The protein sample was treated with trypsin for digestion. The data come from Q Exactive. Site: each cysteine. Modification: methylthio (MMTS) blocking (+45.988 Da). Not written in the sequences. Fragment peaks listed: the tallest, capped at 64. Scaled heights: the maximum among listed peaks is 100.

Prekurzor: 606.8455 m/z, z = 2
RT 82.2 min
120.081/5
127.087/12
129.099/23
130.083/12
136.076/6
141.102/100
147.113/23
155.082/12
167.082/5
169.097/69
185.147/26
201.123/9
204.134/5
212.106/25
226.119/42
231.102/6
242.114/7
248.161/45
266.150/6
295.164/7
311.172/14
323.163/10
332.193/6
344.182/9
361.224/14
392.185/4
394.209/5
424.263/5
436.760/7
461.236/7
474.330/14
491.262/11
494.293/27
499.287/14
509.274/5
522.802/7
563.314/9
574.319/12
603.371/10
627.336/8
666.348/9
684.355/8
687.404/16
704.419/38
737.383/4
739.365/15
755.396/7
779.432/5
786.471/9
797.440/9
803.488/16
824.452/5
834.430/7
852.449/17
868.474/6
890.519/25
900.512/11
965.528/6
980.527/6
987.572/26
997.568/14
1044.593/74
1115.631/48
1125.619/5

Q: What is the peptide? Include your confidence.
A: PAGPSVTELITK 99%

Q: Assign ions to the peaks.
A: 127.087 [internal GP-CO], 141.102 [a2], 147.113 [y1], 155.082 [internal GP], 169.097 [b2], 201.123 [internal VT], 226.119 [b3], 242.114 [internal GPS], 248.161 [y2], 344.182 [internal TEL], 436.760 [y8-H2O 2+], 474.330 [y4], 491.262 [b6-H2O], 494.293 [y9 2+], 509.274 [b6], 522.802 [y10 2+], 603.371 [y5], 627.336 [internal PSVTEL], 704.419 [y6], 739.365 [b8], 803.488 [y7], 824.452 [a9], 834.430 [b9-H2O], 852.449 [b9], 890.519 [y8], 965.528 [b10], 987.572 [y9], 1044.593 [y10], 1115.631 [y11]

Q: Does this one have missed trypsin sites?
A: Missed cleavages: none.